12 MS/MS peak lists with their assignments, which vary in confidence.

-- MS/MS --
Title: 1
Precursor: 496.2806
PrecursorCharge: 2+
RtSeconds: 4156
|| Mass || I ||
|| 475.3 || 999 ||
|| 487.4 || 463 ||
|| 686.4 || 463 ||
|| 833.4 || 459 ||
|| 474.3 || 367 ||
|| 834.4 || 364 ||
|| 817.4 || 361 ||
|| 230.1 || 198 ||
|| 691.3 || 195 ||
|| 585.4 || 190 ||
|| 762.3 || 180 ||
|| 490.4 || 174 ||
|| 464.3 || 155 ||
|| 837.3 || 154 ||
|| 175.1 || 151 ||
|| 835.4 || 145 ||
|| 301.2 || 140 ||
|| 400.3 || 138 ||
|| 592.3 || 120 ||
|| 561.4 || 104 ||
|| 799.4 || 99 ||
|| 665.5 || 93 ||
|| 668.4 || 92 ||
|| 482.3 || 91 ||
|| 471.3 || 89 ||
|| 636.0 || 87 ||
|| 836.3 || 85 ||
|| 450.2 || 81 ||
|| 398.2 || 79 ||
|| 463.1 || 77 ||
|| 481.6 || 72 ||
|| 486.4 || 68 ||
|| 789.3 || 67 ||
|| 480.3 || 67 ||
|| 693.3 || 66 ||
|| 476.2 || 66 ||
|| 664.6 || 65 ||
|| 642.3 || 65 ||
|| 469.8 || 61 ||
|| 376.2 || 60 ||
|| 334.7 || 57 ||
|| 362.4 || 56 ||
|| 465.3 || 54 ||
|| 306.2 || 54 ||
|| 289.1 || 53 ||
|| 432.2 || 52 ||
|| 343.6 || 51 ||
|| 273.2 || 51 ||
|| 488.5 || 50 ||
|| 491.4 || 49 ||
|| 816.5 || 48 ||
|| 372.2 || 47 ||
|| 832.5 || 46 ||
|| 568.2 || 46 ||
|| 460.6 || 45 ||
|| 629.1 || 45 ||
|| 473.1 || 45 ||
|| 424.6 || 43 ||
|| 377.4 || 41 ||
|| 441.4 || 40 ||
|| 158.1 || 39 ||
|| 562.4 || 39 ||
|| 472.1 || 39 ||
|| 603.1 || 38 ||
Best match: (tmt)-AVANTMR
Probability: 0.85
Competing matches: nothing close
Assignments:
  487.4 precursor-H2O++
  686.4 b5+
  817.4 b6+
  691.3 y6+
  585.4 b4+
  175.1 y1+
  301.2 b1+
  400.3 b2+
  592.3 y5+
  799.4 b6-H2O+
  668.4 b5-H2O+
  471.3 b3+
  306.2 y2+
  289.1 y2-NH3+
  273.2 a1+
  372.2 a2+
  568.2 b4-NH3+
  158.1 y1-NH3+

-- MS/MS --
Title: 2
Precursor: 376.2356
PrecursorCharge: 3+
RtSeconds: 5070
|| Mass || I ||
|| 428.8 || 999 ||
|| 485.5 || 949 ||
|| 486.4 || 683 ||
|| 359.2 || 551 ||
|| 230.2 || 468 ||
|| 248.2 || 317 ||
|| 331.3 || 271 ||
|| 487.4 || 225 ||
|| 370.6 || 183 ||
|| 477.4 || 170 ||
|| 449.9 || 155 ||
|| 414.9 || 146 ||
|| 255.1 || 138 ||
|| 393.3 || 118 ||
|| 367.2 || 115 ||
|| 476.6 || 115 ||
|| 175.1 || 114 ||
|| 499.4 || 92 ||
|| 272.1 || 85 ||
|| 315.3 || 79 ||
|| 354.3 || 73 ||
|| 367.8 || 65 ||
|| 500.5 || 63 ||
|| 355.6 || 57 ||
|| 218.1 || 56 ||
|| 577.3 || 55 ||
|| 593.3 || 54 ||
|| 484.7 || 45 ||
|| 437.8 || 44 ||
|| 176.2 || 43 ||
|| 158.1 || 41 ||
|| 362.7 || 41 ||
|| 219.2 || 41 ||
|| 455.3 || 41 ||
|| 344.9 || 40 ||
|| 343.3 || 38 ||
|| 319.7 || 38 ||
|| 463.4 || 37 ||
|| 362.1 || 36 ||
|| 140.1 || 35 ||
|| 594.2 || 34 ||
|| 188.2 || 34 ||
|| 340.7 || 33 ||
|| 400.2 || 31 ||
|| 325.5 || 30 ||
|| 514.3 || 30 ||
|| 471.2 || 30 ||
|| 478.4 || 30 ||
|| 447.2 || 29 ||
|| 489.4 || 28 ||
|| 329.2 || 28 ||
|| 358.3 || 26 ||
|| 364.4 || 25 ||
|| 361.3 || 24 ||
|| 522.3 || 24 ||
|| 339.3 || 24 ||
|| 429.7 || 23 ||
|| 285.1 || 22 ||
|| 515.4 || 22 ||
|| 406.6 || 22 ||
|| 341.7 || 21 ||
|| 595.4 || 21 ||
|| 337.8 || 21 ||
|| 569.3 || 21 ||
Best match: unidentified

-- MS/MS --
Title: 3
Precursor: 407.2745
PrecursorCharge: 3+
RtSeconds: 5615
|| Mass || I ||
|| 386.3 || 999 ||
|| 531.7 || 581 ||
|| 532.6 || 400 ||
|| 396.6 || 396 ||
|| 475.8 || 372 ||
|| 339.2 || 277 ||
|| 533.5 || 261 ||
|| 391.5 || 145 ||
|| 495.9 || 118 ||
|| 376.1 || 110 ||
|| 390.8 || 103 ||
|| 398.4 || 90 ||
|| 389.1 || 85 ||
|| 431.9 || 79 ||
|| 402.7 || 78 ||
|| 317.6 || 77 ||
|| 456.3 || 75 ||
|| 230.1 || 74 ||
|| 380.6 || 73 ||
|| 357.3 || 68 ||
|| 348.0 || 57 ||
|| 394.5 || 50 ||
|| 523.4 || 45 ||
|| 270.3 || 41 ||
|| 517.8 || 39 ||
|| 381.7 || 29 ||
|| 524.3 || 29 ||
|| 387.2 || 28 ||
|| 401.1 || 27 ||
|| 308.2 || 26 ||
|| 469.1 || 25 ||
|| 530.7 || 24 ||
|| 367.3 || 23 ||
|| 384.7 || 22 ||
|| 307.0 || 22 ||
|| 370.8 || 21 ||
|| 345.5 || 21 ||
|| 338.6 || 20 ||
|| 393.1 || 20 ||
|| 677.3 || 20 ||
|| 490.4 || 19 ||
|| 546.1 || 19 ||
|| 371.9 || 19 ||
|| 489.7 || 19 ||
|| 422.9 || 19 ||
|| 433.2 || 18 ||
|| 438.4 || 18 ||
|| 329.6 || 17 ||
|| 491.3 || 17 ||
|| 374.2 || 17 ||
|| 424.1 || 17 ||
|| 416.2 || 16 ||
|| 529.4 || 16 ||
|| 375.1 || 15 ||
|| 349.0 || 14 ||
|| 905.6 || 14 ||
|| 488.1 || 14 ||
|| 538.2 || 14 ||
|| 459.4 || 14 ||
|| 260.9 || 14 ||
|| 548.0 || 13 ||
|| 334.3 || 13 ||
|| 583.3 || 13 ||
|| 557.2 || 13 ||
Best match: unidentified

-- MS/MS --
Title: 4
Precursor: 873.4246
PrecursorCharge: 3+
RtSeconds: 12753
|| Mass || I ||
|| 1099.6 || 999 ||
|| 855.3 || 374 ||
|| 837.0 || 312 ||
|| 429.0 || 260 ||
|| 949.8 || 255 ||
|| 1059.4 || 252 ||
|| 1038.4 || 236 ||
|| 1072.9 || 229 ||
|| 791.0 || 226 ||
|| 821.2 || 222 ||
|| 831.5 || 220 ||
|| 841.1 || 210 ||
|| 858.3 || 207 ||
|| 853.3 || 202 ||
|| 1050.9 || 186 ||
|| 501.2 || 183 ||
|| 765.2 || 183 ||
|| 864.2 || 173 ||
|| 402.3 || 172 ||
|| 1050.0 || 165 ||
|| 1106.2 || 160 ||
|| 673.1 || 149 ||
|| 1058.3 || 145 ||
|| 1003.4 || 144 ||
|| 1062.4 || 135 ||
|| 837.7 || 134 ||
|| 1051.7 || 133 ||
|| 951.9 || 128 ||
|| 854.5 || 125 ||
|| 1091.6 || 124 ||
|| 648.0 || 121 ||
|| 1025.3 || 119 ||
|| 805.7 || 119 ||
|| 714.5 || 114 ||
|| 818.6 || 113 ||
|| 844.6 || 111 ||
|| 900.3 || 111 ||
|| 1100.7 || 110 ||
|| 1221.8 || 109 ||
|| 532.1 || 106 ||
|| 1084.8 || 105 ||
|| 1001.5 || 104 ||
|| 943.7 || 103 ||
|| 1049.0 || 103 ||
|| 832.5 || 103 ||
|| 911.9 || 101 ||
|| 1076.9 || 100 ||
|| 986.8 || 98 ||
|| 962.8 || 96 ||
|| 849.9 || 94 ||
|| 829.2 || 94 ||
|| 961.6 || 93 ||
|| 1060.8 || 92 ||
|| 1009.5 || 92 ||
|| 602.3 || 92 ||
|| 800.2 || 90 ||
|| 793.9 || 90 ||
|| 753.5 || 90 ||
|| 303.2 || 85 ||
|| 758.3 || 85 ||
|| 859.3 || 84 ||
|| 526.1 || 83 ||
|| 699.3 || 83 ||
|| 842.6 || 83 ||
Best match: unidentified

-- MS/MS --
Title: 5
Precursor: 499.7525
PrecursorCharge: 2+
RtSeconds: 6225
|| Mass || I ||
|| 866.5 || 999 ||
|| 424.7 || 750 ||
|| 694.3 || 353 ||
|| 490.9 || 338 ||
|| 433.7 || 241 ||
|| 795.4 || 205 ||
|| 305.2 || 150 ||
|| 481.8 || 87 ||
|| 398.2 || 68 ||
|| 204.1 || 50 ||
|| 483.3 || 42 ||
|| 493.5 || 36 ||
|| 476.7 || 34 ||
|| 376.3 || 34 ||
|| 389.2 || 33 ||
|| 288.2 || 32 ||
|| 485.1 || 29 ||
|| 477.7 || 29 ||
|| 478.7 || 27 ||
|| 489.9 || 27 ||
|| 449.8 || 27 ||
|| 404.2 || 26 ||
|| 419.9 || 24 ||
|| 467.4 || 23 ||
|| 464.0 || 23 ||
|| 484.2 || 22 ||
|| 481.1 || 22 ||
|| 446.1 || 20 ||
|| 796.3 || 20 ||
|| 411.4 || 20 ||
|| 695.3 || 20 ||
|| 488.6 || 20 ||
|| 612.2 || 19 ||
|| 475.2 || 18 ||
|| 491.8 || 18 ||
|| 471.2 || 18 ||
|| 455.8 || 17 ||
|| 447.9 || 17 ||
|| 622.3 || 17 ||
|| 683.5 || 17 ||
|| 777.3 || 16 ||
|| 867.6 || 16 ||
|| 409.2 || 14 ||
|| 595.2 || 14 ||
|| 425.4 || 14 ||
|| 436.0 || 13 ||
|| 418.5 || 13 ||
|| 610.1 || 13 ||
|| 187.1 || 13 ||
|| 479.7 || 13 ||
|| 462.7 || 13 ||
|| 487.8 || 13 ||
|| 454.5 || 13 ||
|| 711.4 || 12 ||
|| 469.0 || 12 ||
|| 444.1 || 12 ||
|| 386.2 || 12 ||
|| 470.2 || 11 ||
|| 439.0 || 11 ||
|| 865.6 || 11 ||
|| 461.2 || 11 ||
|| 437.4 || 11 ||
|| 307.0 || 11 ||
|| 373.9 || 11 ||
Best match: no peptide assigned

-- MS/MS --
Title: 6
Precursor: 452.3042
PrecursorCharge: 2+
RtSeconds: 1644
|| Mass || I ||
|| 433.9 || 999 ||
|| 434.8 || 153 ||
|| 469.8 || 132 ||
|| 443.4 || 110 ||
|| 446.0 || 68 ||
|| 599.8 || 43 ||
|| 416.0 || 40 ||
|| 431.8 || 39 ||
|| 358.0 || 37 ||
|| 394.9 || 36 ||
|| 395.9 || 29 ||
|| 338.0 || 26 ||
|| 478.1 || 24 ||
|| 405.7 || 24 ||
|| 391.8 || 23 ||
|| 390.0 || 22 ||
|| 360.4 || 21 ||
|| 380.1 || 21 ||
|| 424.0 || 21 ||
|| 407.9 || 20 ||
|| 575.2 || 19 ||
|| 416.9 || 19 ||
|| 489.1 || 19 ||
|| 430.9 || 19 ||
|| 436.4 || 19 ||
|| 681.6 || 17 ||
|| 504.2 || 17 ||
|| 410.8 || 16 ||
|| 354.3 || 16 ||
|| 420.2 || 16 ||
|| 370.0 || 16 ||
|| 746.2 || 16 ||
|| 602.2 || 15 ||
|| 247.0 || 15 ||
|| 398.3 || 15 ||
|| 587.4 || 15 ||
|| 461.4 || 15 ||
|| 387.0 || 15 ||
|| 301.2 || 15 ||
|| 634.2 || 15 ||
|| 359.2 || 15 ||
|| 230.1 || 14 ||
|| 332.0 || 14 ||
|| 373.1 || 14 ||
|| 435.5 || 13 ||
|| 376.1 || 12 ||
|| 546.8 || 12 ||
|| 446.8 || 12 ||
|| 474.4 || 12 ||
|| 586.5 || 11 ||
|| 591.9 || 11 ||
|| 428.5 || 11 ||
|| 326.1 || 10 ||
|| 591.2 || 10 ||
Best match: not identified

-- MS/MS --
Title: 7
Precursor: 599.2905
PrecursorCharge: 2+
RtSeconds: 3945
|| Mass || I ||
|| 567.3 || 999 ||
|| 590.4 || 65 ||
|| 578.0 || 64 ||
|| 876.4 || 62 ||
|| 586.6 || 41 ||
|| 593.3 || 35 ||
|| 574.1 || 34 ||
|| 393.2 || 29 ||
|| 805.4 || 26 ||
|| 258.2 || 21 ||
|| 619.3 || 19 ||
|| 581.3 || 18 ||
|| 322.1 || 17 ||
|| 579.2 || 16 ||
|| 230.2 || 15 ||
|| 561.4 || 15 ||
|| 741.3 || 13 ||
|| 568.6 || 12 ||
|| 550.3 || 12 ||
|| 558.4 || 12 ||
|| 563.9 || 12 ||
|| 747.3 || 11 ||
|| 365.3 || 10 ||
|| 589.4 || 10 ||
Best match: (tmt)-YPEQEM(ox)R
Probability: 0.65
Competing matches: nothing close
Assignments:
  590.4 precursor-H2O++
  876.4 b5+
  393.2 b1+
  805.4 y6+
  322.1 y2+
  747.3 b4+

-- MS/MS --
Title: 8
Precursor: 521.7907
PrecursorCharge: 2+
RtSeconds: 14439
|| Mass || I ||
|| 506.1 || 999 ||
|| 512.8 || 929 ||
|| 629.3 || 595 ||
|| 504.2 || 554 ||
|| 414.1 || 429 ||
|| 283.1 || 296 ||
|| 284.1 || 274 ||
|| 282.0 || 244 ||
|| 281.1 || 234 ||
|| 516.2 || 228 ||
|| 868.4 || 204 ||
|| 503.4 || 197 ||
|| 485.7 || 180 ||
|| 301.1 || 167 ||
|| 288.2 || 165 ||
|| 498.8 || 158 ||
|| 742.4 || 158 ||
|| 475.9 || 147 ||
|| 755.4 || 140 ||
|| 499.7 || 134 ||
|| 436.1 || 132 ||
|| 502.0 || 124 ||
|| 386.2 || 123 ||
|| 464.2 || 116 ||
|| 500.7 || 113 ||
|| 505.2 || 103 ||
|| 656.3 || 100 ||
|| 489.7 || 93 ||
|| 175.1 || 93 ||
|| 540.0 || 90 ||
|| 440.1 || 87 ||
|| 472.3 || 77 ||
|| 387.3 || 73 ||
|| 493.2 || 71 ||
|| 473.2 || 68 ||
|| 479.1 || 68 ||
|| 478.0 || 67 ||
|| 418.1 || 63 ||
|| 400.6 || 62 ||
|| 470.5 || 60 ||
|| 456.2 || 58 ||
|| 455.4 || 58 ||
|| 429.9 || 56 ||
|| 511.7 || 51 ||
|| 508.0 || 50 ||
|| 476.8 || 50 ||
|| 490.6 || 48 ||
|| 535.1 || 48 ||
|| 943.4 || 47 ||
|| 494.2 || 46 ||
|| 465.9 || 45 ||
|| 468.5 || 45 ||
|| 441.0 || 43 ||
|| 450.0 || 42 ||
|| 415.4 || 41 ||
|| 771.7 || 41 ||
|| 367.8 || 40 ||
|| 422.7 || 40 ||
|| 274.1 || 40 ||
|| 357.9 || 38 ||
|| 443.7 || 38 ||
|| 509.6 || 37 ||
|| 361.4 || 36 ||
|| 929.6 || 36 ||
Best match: (ac)-EELIVELR
Probability: 0.70
Competing matches: nothing close
Assignments:
  512.8 precursor-H2O++
  629.3 y5+
  414.1 b3+
  283.1 b2-H2O+
  516.2 y4+
  868.4 b7+
  301.1 b2+
  288.2 y2+
  742.4 y6+
  755.4 b6+
  386.2 a3+
  175.1 y1+

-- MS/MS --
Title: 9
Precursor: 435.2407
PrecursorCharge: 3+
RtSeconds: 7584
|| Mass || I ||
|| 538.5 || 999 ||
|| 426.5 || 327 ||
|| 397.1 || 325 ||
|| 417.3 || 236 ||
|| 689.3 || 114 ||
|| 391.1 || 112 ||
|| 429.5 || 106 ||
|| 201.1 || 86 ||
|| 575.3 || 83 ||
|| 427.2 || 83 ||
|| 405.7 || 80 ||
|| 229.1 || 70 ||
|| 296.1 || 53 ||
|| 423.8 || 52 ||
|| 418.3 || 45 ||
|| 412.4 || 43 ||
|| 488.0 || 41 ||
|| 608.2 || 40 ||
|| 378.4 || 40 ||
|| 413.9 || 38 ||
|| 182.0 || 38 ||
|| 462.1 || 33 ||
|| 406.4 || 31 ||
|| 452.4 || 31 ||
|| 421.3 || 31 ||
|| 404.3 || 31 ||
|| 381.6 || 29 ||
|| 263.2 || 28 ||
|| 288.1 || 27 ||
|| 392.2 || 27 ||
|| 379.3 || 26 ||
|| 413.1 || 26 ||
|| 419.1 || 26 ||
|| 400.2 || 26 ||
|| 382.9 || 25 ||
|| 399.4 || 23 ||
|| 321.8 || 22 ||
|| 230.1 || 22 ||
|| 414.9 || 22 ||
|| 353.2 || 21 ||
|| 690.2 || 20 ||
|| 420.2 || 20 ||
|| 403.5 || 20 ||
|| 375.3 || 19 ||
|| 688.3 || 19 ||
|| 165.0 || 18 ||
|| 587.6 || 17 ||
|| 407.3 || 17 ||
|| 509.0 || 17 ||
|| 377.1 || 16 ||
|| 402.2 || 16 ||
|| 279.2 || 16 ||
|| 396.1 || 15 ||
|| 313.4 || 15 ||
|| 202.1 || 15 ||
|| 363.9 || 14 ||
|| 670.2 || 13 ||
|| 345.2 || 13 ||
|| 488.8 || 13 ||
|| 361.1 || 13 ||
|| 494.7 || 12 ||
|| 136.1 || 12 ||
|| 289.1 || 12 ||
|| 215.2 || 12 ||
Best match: unknown

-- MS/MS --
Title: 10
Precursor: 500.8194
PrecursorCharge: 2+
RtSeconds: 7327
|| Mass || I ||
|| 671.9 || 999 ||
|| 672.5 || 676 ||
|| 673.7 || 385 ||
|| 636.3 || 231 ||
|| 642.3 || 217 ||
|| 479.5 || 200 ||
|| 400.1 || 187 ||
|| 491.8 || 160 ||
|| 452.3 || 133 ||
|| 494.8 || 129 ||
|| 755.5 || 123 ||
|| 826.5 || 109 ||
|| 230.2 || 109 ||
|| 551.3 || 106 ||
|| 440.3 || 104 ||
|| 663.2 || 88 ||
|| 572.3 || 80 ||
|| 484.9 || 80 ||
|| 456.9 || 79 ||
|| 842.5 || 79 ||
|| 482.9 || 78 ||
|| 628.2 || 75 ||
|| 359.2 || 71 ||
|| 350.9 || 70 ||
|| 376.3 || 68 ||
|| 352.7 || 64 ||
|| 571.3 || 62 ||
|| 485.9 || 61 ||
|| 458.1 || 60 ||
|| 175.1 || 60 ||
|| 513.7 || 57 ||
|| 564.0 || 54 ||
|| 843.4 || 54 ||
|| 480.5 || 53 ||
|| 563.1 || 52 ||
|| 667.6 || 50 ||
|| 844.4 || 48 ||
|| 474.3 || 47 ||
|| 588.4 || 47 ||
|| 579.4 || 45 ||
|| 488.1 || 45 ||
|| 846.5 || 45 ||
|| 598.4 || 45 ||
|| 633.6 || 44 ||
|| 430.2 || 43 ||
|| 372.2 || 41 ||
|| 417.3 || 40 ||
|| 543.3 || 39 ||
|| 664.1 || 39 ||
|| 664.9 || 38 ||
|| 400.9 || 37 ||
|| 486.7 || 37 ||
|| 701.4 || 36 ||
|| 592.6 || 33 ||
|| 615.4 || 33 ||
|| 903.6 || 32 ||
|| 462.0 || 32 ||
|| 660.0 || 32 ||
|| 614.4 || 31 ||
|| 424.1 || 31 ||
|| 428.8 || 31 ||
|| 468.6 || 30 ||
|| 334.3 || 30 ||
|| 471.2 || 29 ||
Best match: (tmt)-EVLALAR
Probability: 0.75
Competing matches: nothing close
Assignments:
  642.3 b4+ or y6+
  491.8 precursor-H2O++
  755.5 b5+
  826.5 b6+
  440.3 b2-H2O+
  571.3 b3+
  175.1 y1+
  614.4 a4+

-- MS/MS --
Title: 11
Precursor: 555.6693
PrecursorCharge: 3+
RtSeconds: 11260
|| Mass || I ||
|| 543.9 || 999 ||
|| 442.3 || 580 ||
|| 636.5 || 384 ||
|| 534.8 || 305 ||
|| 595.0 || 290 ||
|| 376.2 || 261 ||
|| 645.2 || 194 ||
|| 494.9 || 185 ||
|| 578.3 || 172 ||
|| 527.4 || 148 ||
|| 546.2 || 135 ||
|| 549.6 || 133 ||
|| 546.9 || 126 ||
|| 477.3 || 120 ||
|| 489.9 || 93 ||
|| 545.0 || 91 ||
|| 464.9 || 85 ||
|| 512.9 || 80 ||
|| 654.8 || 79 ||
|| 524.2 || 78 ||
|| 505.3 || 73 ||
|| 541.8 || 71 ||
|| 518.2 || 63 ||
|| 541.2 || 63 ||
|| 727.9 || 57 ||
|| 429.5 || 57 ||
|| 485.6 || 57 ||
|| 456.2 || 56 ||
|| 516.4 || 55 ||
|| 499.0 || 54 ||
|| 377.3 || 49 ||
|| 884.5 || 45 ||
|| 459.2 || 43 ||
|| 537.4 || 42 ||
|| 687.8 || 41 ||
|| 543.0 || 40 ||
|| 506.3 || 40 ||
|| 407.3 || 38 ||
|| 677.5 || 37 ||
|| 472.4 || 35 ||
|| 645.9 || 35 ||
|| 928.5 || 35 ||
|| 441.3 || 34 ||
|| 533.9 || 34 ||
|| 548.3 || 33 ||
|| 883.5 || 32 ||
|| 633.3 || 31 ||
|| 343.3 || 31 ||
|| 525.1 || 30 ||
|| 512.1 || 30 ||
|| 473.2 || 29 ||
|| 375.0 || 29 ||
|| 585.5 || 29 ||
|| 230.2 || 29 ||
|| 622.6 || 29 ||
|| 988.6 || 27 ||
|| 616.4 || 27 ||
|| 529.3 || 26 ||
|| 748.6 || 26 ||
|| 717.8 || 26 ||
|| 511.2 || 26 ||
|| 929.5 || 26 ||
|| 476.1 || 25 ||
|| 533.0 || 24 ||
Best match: (tmt)-FLENALAVTTK(tmt)
Probability: 0.95
Competing matches: nothing close
Assignments:
  543.9 b8++
  636.5 b10-H2O++
  595.0 b9++
  376.2 y1+
  645.2 y10++ or b10++
  494.9 b7++
  578.3 y3+
  549.6 precursor-H2O+++
  477.3 y2+
  677.5 y4+
  988.6 b7+

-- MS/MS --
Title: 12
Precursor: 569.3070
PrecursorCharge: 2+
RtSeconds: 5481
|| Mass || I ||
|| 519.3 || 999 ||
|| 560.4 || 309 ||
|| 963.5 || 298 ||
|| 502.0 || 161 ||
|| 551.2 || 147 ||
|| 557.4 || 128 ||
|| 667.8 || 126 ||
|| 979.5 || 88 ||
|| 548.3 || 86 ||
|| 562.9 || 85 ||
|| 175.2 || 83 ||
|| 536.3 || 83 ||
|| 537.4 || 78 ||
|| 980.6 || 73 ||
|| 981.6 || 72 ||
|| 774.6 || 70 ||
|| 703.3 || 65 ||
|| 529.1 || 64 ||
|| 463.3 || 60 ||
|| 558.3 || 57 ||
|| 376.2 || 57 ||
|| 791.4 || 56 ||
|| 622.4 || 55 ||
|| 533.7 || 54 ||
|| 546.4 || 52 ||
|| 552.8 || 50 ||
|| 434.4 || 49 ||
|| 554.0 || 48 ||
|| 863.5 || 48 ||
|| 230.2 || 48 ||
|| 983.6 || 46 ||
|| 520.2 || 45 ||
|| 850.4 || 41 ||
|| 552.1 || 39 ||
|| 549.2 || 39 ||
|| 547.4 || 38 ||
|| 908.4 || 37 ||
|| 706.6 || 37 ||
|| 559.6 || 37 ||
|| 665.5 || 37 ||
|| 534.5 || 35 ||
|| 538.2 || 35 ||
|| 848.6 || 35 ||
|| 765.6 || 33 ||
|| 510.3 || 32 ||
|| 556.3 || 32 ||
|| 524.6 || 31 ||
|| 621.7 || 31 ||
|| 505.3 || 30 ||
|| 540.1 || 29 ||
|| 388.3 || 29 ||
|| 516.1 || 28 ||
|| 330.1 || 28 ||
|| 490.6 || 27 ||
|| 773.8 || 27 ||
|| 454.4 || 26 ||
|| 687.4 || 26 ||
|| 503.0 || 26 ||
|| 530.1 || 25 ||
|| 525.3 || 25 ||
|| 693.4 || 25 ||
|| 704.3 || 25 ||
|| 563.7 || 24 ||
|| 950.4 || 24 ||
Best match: unidentified

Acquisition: Sampled organism(s): Rattus norvegicus. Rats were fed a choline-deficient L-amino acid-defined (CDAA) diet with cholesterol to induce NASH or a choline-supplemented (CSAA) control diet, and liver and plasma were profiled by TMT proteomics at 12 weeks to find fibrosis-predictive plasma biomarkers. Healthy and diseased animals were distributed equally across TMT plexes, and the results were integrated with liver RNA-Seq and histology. Liver homogenised, or plasma depleted of six abundant proteins; SDS denaturation, TCEP/iodoacetamide, acetone precipitation, trypsin/LysC digest, TMT labelling, high-pH reversed-phase fractionation into 8 fractions; nanoLC C18 75 cm, Orbitrap Fusion Lumos SPS-MS3. The proteins had been digested by trypsin. Instrument: Orbitrap Fusion Lumos, CID. Fragment m/z values are accurate only to about 0.5.